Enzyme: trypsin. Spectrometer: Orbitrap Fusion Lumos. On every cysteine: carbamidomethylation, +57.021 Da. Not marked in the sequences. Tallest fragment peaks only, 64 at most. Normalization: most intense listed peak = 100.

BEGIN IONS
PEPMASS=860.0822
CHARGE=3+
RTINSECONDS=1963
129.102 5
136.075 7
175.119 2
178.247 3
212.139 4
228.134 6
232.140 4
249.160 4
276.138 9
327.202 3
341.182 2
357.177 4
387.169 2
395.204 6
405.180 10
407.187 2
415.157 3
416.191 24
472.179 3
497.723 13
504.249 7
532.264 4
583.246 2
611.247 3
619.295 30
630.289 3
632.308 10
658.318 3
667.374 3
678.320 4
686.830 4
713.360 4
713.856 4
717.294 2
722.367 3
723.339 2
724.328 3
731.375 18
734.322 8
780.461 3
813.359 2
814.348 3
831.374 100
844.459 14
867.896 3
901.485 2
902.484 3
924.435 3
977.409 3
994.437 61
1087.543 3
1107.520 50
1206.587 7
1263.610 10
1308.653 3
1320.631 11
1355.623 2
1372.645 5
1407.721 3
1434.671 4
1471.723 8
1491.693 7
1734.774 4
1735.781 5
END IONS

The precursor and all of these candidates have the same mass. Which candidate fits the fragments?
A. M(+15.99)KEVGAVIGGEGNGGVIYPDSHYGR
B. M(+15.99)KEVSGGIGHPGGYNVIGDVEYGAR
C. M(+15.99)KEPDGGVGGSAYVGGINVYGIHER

Candidate A: M(+15.99)KEVGAVIGGEGNGGVIYPDSHYGR.

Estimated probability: 0.98
Explained peaks: 175.119 y1 | 232.140 y2 | 395.204 y3 | 532.264 y4 | 619.295 y5 | 734.322 y6 | 831.374 y7 | 416.191 y7^2 | 994.437 y8 | 497.723 y8^2 | 1107.520 y9 | 1206.587 y10 | 1263.610 y11 | 1320.631 y12 | 1434.671 y13 | 1491.693 y14 | 1734.774 y17 | 867.896 y17^2 | 924.435 y18^2 | 276.138 b2 | 405.180 b3 | 504.249 b4 | 632.308 b6 | 731.375 b7 | 844.459 b8 | 901.485 b9 | 1087.543 b11 | 658.318 b14^2 | 1372.645 b15 | 686.830 b15^2 | 1471.723 b16 | 717.294 y6-NH3 | 813.359 y7-H2O | 814.348 y7-NH3 | 407.187 y7-H2O^2 | 977.409 y8-NH3 | 212.139 b2-CH4SO | 341.182 b3-CH4SO | 387.169 b3-H2O | 667.374 b7-CH4SO | 713.360 b7-H2O | 780.461 b8-CH4SO | 1308.653 b15-CH4SO | 1355.623 b15-NH3 | 678.320 b15-NH3^2 | 1407.721 b16-CH4SO | 228.134 internal VGA | 327.202 internal VGAV | 357.177 internal EVGA | 136.075 Y immonium | 902.484 b9 M+1 | 1735.781 y17 M+1